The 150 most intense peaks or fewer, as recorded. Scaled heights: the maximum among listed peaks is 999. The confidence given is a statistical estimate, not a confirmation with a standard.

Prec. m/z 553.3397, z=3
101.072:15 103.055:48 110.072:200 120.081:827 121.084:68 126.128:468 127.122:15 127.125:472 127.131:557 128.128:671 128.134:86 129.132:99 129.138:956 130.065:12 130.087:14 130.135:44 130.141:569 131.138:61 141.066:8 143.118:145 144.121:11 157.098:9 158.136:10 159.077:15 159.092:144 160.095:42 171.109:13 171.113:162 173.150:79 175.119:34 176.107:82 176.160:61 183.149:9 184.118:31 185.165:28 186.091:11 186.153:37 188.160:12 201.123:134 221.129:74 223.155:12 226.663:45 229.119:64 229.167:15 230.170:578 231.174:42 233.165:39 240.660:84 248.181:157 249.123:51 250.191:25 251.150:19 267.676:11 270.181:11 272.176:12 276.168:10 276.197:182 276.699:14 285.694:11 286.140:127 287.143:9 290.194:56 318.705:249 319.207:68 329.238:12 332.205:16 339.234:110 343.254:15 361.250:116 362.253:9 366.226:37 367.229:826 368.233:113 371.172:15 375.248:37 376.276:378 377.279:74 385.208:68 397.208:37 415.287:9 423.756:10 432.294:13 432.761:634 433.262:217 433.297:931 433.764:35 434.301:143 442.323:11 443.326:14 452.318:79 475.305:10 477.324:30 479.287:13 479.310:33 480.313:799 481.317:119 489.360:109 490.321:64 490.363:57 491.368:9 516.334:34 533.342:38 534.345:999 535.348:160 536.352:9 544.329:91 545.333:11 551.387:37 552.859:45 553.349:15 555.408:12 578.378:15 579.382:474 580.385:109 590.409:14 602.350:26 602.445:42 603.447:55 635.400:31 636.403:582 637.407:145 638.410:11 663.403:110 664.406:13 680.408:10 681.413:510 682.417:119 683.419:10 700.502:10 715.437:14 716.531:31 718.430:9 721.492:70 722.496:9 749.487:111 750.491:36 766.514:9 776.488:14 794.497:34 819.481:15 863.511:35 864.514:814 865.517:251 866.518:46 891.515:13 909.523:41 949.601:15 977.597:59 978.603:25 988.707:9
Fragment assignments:
- y1 +K[TMT6plex], 376.276
- y2 +G, 433.297
- y3 +T, 534.345
- y3 2+, 267.676
- y4 +F, 681.413
- y5 +I, 794.497
- y6 +D, 909.523
- b1 +[TMT6plex]-H, 367.229
- b1 2+, 184.118
- b2 +L, 480.313
- b2 2+, 240.660
- b3 +V, 579.382
- b3 2+, 290.194
- b4 +G, 636.403
- b4 2+, 318.705
- b5 +I, 749.487
- b5 2+, 375.248
- b6 +D, 864.514
- b6 2+, 432.761
- b7 +I, 977.597
- y2-H2O, 415.287
- y3-H2O, 516.334
- y4-H2O, 663.403
- y4-H2O 2+, 332.205
- y5-H2O, 776.488
- y6-H2O, 891.515
- b6-H2O 2+, 423.756
- a1, 339.234
- a2, 452.318
- a3, 551.387
- a5, 721.492
- a7, 949.601
- internal TG-H2O, 141.066
- internal GI-CO, 143.118
- internal VG, 157.098
- internal TG, 159.077
- internal GI, 171.113
- internal ID-CO, 201.123
- internal FT-CO, 221.129
- internal ID, 229.119
- internal FT, 249.123
- internal LVG, 270.181
- internal GID, 286.140
- internal VGID, 385.208
- immonium H, 110.072
- immonium F, 120.081
- whole tag, 230.170
- reporter, 126.128
- reporter, 127.122
- reporter, 127.125
- reporter, 127.131
- reporter, 128.128
- reporter, 128.134
- reporter, 129.132
- reporter, 129.138
- reporter, 130.135
- reporter, 130.141
- reporter, 131.138
- immonium F M+1, 121.084
- internal GI-CO M+1, 144.121
- whole tag M+1, 231.174
- internal GID M+1, 287.143
- b4 2+ M+1, 319.207
- b1 M+1, 368.233
- y1 M+1, 377.279
- b6 2+ M+1, 433.262
- b6 2+ M+2, 433.764
- y2 M+1, 434.301
- b2 M+1, 481.317
- y3 M+1, 535.348
- y3 M+2, 536.352
- b3 M+1, 580.385
- b4 M+1, 637.407
- b4 M+2, 638.410
- y4-H2O M+1, 664.406
- y4 M+1, 682.417
- y4 M+2, 683.419
- a5 M+1, 722.496
- b5 M+1, 750.491
- b6 M+1, 865.517
- b6 M+2, 866.518
- b7 M+1, 978.603
Possible peptides:
1) [TMT6plex]-HLVGIDIFTGK[TMT6plex] 0.99
Molecular formula: C72[13C]8H130N16[15N]2O19 | Precursor error: +0.2 ppm | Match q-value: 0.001 | Peptide ends: one end was not made by the enzyme

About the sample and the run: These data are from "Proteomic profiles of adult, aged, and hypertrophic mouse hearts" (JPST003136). Material from Mus musculus was analysed. The study examines how protein isoform usage in the mouse heart changes with age and with isoproterenol-induced pathological hypertrophy, compared with the fetal gene program. Adult and aged mice of both sexes received saline or isoproterenol by osmotic pump for 7 or 14 days. Left ventricle proteomes were multiplexed with TMT 10-plex. Proteolytic enzyme: trypsin. Instrument: Q Exactive, HCD.